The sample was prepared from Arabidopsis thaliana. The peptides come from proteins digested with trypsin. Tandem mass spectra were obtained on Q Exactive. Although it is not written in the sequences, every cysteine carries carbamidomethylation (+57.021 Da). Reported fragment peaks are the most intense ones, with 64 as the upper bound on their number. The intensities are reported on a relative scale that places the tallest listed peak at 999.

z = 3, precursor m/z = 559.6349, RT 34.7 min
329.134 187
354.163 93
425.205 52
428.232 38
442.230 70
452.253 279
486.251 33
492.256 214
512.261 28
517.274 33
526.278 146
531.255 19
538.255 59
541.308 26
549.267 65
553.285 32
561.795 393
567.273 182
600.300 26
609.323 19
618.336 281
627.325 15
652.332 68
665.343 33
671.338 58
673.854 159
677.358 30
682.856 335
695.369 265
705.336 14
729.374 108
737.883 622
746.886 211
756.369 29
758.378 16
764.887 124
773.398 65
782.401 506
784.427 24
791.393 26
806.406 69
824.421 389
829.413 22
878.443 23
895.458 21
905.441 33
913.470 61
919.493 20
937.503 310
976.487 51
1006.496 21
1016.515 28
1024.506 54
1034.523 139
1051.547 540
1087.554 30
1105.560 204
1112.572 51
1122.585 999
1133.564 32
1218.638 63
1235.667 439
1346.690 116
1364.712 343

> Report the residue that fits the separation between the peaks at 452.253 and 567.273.
Taking the difference yields 115.020, in agreement with aspartate (D), residue mass 115.027.

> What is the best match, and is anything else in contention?
* IAQEIANLEKDTGFK [0.99]

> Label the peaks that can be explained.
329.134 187 unknown
354.163 93 unknown
425.205 52 b4-NH3
428.232 38 unknown
442.230 70 b4
452.253 279 y4
486.251 33 unknown
492.256 214 unknown
512.261 28 unknown
517.274 33 y9-H2O++
526.278 146 y9++
531.255 19 unknown
538.255 59 unknown
541.308 26 unknown
549.267 65 y5-H2O
553.285 32 y10-NH3++
561.795 393 y10++
567.273 182 y5
600.300 26 unknown
609.323 19 b6-NH3
618.336 281 y11++
627.325 15 unknown
652.332 68 unknown
665.343 33 unknown
671.338 58 unknown
673.854 159 y12-H2O++
677.358 30 y6-H2O
682.856 335 y12++
695.369 265 y6
705.336 14 unknown
729.374 108 unknown
737.883 622 y13-H2O++
746.886 211 y13++
756.369 29 unknown
758.378 16 unknown
764.887 124 unknown
773.398 65 y14-H2O++
782.401 506 y14++
784.427 24 unknown
791.393 26 unknown
806.406 69 y7-H2O
824.421 389 y7
829.413 22 unknown
878.443 23 unknown
895.458 21 unknown
905.441 33 unknown
913.470 61 unknown
919.493 20 y8-H2O
937.503 310 y8
976.487 51 unknown
1006.496 21 unknown
1016.515 28 unknown
1024.506 54 unknown
1034.523 139 y9-NH3
1051.547 540 y9
1087.554 30 unknown
1105.560 204 y10-NH3
1112.572 51 unknown
1122.585 999 y10
1133.564 32 unknown
1218.638 63 y11-NH3
1235.667 439 y11
1346.690 116 y12-H2O
1364.712 343 y12